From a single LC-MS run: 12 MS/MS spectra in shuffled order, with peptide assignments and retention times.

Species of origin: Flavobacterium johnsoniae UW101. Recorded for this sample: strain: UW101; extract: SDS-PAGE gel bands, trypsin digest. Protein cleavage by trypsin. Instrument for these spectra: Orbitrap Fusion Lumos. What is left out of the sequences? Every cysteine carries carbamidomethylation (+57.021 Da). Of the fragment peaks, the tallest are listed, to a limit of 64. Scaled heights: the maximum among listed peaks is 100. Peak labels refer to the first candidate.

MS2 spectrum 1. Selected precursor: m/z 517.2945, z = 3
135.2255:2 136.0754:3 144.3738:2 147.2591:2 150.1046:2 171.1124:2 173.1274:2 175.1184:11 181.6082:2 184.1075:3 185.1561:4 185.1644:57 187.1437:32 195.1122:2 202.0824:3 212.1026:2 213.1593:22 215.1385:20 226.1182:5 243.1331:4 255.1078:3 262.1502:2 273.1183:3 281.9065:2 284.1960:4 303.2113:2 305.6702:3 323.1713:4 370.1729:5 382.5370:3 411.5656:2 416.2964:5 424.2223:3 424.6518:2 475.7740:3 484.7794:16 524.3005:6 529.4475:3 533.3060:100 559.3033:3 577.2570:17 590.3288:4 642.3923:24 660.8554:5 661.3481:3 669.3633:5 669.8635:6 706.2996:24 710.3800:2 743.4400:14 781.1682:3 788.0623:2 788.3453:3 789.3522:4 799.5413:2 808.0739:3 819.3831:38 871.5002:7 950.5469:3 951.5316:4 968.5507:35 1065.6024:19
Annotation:
171.1124,VA internal
175.1184,y1
184.1075,NP-CO internal
185.1644,a2
195.1122,PP internal
202.0824,SN internal
212.1026,NP internal
213.1593,b2
215.1385,EI-CO internal
226.1182,PQ internal
243.1331,EI internal
255.1078,ASN-H2O internal
273.1183,ASN internal
284.1960,b3
303.2113,y2
323.1713,PPQ internal
370.1729,ASNP internal
416.2964,y3
475.7740,y8-H2O^2
484.7794,y8^2
524.3005,y9-H2O^2
533.3060,y9^2
590.3288,y10^2
642.3923,y5
669.3633,y12^2
669.8635,y12^2 13C
710.3800,y13-NH3^2
743.4400,y6
871.5002,y7
950.5469,y8-H2O
951.5316,y8-NH3
968.5507,y8
1065.6024,y9
Matches:
* LVASNPPQTPEIKR (very high)
Eluted at 23.7 min

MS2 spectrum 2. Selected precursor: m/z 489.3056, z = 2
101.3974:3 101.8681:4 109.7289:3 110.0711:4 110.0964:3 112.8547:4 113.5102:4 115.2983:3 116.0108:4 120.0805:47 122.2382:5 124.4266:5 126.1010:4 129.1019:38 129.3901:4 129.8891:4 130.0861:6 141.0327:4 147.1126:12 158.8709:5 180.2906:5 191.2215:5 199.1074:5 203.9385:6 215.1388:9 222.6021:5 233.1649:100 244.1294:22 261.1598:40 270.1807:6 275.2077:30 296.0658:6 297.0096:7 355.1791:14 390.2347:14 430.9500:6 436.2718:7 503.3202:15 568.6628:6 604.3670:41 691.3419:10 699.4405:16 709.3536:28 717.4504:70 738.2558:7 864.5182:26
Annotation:
120.0805,F immonium
129.1019,y1-H2O
130.0861,y1-NH3
147.1126,y1
215.1388,LT internal
233.1649,a2
244.1294,DK internal
261.1598,b2
275.2077,y2
390.2347,y3
503.3202,y4
604.3670,y5
699.4405,y6-H2O
717.4504,y6
864.5182,y7
Matches:
* LFLTLDKK (very high)
Eluted at 28.7 min

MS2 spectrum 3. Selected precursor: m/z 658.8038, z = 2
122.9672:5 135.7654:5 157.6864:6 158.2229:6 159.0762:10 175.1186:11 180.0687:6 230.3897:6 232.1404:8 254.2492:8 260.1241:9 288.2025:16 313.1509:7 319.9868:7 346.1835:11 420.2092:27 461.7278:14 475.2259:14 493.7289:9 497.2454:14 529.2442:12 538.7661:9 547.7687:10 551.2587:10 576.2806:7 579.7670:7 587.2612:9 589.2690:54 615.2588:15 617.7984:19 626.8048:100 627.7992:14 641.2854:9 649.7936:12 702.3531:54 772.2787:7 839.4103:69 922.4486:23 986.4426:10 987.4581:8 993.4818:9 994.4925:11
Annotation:
159.0762,b2
175.1186,y1
232.1404,y2
260.1241,b3
313.1509,b4-H2O
346.1835,y3
420.2092,y7^2
461.7278,y8-CH4SO^2
475.2259,y4
493.7289,y8^2
497.2454,y9-CH4SO^2
529.2442,y9^2
547.7687,y10-CH4SO^2
551.2587,b6-CH4SO
579.7670,y10^2
587.2612,a6
589.2690,y5
615.2588,b6
626.8048,precursor-CH4SO^2
649.7936,precursor-H2O^2
702.3531,y6
839.4103,y7
922.4486,y8-CH4SO
986.4426,y8
993.4818,y9-CH4SO
Matches:
* TGTAM[Oxidation]HINENGR (very high)
Eluted at 19.7 min

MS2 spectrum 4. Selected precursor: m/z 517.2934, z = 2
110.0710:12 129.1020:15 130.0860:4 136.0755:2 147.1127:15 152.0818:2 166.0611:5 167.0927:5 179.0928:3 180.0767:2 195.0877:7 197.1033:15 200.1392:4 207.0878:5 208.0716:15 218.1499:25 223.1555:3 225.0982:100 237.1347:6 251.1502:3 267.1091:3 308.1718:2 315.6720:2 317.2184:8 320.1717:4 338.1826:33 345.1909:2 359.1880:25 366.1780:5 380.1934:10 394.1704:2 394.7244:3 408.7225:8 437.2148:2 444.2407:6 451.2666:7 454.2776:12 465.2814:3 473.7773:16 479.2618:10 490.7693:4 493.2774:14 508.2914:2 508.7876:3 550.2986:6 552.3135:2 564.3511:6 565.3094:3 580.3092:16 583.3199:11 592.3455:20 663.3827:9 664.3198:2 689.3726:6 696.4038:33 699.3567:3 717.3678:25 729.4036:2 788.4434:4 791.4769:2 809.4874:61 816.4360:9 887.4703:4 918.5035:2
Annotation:
110.0710,H immonium
129.1020,y1-H2O
130.0860,y1-NH3
147.1127,y1
197.1033,a2
200.1392,y2-H2O
207.0878,b2-H2O
218.1499,y2
223.1555,HL-CO internal
225.0982,b2
237.1347,HV internal
251.1502,HL internal
267.1091,EH internal
308.1718,HVA internal
317.2184,y3
320.1717,b3-H2O
338.1826,b3
359.1880,b6^2
366.1780,EHV internal
380.1934,LEH internal
408.7225,b7^2
437.2148,EHVA internal
444.2407,b8^2
451.2666,b4
454.2776,y4
473.7773,y8^2
479.2618,LEHV internal
493.2774,HLLE internal
508.2914,precursor-H2O^2
552.3135,a5
565.3094,y5-H2O
580.3092,b5
583.3199,y5
689.3726,a6
696.4038,y6
699.3567,b6-H2O
717.3678,b6
788.4434,a7
791.4769,y7-H2O
809.4874,y7
816.4360,b7
887.4703,b8
Matches:
* SHLLEHVAK (very high)
Eluted at 20.3 min

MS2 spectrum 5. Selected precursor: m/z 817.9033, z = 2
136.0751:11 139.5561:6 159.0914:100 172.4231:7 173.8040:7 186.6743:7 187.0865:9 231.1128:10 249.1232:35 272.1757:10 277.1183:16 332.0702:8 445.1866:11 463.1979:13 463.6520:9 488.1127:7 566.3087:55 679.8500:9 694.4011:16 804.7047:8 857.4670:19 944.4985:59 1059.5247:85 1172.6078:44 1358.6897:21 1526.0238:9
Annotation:
136.0751,Y immonium
159.0914,W immonium
249.1232,a2
277.1183,b2
445.1866,b3-H2O
463.1979,b3
566.3087,y4
679.8500,y10^2
694.4011,y5
857.4670,y6
944.4985,y7
1059.5247,y8
1172.6078,y9
1358.6897,y10
Matches:
* EFWLDSYKPFFR (very high)
Eluted at 42.6 min

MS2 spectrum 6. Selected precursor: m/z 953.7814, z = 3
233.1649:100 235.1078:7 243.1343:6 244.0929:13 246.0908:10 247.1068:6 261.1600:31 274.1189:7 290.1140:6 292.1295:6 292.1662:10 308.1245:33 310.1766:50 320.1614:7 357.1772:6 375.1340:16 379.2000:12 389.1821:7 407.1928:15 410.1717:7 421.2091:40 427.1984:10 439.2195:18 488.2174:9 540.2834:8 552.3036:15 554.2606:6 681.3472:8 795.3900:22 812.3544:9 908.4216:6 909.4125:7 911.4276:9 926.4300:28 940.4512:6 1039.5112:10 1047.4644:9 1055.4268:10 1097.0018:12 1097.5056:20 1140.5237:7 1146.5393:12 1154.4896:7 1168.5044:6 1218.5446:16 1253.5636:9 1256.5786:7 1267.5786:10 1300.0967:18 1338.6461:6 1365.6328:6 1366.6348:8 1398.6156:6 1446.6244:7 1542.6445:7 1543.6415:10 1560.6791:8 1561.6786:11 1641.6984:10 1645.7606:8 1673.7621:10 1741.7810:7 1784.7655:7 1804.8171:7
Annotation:
233.1649,a2
235.1078,FS internal
243.1343,EI internal
244.0929,NE internal
246.0908,MN internal
261.1600,b2
274.1189,FSG-H2O internal
290.1140,SGY-H2O internal
292.1295,FSG internal
292.1662,y2-H2O
308.1245,SGY internal
310.1766,y2
320.1614,GYV internal
357.1772,NEI internal
375.1340,MNE internal
407.1928,SGYV internal
421.2091,y3-H2O
439.2195,y3
488.2174,IMNE internal
552.3036,y4
681.3472,y5
795.3900,y6
908.4216,y14^2
926.4300,y7
1039.5112,y8
1047.4644,y16^2
1097.0018,y17^2
1097.5056,y17^2 13C
1146.5393,y18^2
1256.5786,y20^2
1300.0967,y21^2
Matches:
* LFSGYVVYDRYDNNNIMNEIEYK (very high)
Eluted at 40.9 min

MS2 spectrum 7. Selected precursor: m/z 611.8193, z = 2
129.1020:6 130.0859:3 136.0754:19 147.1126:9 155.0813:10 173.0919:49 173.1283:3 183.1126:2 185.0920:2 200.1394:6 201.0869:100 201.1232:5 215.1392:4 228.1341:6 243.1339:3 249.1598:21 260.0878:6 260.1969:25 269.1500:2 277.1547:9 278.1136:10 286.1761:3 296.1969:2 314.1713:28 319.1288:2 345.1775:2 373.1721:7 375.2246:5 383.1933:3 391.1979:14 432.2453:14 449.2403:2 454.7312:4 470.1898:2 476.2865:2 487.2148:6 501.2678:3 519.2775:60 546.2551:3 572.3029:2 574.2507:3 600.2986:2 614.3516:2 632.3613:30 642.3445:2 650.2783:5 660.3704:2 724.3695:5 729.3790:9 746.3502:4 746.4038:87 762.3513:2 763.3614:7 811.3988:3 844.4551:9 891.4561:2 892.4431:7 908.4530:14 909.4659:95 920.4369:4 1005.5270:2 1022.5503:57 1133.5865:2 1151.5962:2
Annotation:
129.1020,y1-H2O
130.0859,y1-NH3
136.0754,Y immonium
147.1126,y1
173.0919,a2
173.1283,IS-CO internal
183.1126,IS-H2O internal
200.1394,NI-CO internal
201.0869,b2
201.1232,IS internal
215.1392,EL-CO internal
228.1341,NI internal
243.1339,EL internal
249.1598,LY-CO internal
260.0878,SGD internal
260.1969,y2
277.1547,LY internal
278.1136,YN internal
286.1761,a3
314.1713,b3
373.1721,ISGD internal
375.2246,y3
391.1979,LYN internal
432.2453,y4
501.2678,y5-H2O
519.2775,y5
574.2507,b5-NH3
614.3516,y6-H2O
632.3613,y6
729.3790,y7-NH3
746.4038,y7
891.4561,y8-H2O
892.4431,y8-NH3
909.4659,y8
1005.5270,y9-NH3
1022.5503,y9
1133.5865,y10-H2O
1151.5962,y10
Matches:
* AELYNISGDLK (very high)
Eluted at 33.0 min

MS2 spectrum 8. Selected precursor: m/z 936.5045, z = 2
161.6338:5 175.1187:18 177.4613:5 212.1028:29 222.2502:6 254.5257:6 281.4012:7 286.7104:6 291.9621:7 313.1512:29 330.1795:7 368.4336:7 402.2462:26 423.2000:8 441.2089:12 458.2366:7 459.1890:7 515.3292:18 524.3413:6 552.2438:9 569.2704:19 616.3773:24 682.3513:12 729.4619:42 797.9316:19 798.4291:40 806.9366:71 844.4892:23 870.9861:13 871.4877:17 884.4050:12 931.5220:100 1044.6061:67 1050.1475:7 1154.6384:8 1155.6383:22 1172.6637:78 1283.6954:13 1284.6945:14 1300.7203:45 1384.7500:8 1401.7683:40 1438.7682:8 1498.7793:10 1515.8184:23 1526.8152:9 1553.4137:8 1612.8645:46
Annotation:
175.1187,y1
212.1028,PN internal
313.1512,PNT internal
402.2462,y3
441.2089,PNTQ internal
515.3292,y4
569.2704,PNTQQ internal
616.3773,y5
682.3513,PNTQQL internal
729.4619,y6
797.9316,y14-H2O^2
798.4291,y14-NH3^2
806.9366,y14^2
844.4892,y7
870.9861,y15^2
871.4877,y15^2 13C
931.5220,y8
1044.6061,y9
1155.6383,y10-NH3
1172.6637,y10
1283.6954,y11-NH3
1284.6945,y11-NH3 13C
1300.7203,y11
1384.7500,y12-NH3
1401.7683,y12
1498.7793,y13-NH3
1515.8184,y13
1612.8645,y14
Matches:
* MKPNTQQLSDLTIQVR (very high)
Eluted at 31.9 min

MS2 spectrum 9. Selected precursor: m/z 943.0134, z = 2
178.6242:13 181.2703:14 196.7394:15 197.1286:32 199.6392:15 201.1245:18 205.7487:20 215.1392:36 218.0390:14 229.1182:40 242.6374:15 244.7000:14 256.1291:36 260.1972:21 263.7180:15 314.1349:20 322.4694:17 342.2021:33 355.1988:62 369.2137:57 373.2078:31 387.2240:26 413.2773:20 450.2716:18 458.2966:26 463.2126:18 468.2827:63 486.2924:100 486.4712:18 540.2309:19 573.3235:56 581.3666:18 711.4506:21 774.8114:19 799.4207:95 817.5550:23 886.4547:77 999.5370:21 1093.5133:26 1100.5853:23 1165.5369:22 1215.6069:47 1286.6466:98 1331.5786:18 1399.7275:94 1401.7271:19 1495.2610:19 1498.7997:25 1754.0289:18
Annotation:
197.1286,b2-H2O
201.1245,TV internal
215.1392,b2
260.1972,y2
314.1349,SPE internal
369.2137,b4-H2O
373.2078,TATV internal
387.2240,b4
458.2966,a5
468.2827,b5-H2O
486.2924,b5
540.2309,PESPE internal
573.3235,y5
581.3666,b6-H2O
799.4207,y7
886.4547,y8
999.5370,y9
1100.5853,y10
1215.6069,y11
1286.6466,y12
1399.7275,b14
1498.7997,y14
Matches:
* ITATVIADTISPESPELK (very high)
Eluted at 39.0 min

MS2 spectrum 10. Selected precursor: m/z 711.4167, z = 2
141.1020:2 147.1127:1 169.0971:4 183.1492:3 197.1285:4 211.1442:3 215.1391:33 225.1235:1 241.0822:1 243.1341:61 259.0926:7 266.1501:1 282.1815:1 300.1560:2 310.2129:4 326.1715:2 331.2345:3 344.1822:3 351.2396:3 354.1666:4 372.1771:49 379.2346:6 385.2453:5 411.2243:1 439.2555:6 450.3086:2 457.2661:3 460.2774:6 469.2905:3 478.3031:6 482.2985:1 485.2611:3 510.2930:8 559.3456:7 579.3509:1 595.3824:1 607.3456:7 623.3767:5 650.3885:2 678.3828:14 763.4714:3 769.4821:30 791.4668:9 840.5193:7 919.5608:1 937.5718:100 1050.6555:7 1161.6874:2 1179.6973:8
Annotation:
141.1020,PA-CO internal
147.1127,y1
169.0971,PA internal
183.1492,LP-CO internal
211.1442,LP internal
215.1391,a2
225.1235,b2-H2O
241.0822,EE-H2O internal
243.1341,b2
259.0926,EE internal
266.1501,PAP internal
282.1815,LPA internal
300.1560,VEA internal
310.2129,PIV internal
331.2345,y3
344.1822,a3
354.1666,b3-H2O
372.1771,b3
379.2346,LPAP internal
385.2453,y7^2
411.2243,ELPA internal
439.2555,PIVE internal
457.2661,a4
460.2774,y4
469.2905,y9^2
478.3031,PAPIV internal
485.2611,b4
510.2930,PIVEA internal
559.3456,y5
607.3456,PAPIVE internal
623.3767,PIVEAL internal
769.4821,y7
840.5193,y8
919.5608,y9-H2O
937.5718,y9
1050.6555,y10
1161.6874,y11-H2O
1179.6973,y11
Matches:
* LEELPAPIVEALK (very high)
Eluted at 42.8 min

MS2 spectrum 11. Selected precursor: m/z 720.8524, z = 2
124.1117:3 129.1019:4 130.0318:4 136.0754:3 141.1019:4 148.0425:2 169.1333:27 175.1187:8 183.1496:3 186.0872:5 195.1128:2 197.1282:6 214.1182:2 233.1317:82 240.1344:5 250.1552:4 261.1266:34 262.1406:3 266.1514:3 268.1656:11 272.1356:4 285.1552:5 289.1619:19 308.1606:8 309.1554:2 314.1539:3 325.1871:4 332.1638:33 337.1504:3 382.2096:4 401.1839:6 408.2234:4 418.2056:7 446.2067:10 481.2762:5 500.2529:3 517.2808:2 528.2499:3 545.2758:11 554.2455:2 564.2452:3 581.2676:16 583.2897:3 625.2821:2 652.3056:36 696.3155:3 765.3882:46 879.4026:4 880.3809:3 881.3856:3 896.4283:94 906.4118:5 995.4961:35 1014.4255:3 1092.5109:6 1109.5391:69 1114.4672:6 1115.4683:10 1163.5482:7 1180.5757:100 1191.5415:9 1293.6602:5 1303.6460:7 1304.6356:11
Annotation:
136.0754,Y immonium
175.1187,y1
186.0872,AN internal
197.1282,b2-CH4SO
214.1182,NV internal
233.1317,a2
261.1266,b2
268.1656,b3-CH4SO
272.1356,y2-NH3
285.1552,ANV internal
289.1619,y2
314.1539,b3-H2O
332.1638,b3
382.2096,b4-CH4SO
418.2056,y3
446.2067,b4
481.2762,b5-CH4SO
517.2808,a5
528.2499,b5-NH3
545.2758,b5
564.2452,y4-NH3
581.2676,y4
652.3056,y5
765.3882,y6
879.4026,y7-NH3
896.4283,y7
995.4961,y8
1092.5109,y9-NH3
1109.5391,y9
1163.5482,y10-NH3
1180.5757,y10
1293.6602,y11
Matches:
* M[Oxidation]IANVMLAYENR (very high)
Eluted at 34.7 min

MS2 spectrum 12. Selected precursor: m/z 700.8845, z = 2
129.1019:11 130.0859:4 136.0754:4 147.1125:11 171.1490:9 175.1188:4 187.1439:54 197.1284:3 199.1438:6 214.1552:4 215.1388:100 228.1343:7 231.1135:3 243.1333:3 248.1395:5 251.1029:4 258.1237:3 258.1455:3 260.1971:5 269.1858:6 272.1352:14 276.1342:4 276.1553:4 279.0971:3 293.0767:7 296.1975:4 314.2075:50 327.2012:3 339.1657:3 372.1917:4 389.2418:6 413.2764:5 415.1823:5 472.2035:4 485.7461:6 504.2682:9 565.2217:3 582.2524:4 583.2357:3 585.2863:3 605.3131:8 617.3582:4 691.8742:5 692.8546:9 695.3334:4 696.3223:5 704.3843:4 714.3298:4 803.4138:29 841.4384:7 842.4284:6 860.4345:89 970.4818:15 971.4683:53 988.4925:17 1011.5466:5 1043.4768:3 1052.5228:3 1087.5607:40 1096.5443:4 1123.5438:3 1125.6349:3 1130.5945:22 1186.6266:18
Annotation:
129.1019,y1-H2O
130.0859,y1-NH3
147.1125,y1
171.1490,VV-CO internal
187.1439,a2
197.1284,b2-H2O
199.1438,VV internal
215.1388,b2
228.1343,VQ internal
243.1333,IE internal
258.1455,y2-H2O
276.1553,y2
296.1975,b3-H2O
314.2075,b3
327.2012,VVQ internal
389.2418,y3
413.2764,b4
415.1823,PTTD internal
485.7461,y9-H2O^2
504.2682,y4
605.3131,y5
691.8742,precursor-H2O^2
803.4138,y7
842.4284,y8-H2O
860.4345,y8
970.4818,y9-H2O
971.4683,y9-NH3
988.4925,y9
1087.5607,y10
1186.6266,y11
Matches:
* TLVVQGPTTDIEK (very high)
Eluted at 29.9 min